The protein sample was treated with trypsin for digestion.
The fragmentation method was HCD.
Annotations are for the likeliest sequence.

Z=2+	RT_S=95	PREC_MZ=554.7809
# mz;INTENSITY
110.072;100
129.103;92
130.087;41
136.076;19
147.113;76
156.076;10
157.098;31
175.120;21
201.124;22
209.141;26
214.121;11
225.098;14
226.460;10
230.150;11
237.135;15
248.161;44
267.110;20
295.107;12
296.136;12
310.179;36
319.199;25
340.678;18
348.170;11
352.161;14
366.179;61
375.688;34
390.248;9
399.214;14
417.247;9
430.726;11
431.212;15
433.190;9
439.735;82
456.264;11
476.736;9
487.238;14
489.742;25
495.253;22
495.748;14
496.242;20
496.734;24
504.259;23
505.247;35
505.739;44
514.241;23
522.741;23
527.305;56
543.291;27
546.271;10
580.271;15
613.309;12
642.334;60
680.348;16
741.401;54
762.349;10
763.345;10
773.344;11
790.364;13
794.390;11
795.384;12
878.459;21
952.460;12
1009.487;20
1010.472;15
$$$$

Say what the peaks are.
{"y1": 147.113, "y2": 248.161, "y3": 319.199, "y4": 456.264, "y5": 543.291, "y6": 680.348, "y6++": 340.678, "y7": 794.390, "y9": 952.460, "y9++": 476.736, "y10": 1009.487, "y10++": 505.247, "b2": 157.098, "b3": 214.121, "b8": 790.364, "y1-NH3": 130.087, "y2-H2O": 230.150, "y10-H2O++": 496.242, "y10-NH3++": 496.734, "b8-NH3": 773.344, "a2": 129.103, "precursor-NH3++": 546.271, "int HS": 225.098, "int SHA": 296.136, "immonium H": 110.072}

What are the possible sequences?
VGGTNHSHATK
Confidence in the match: 99%
Competing matches: n/a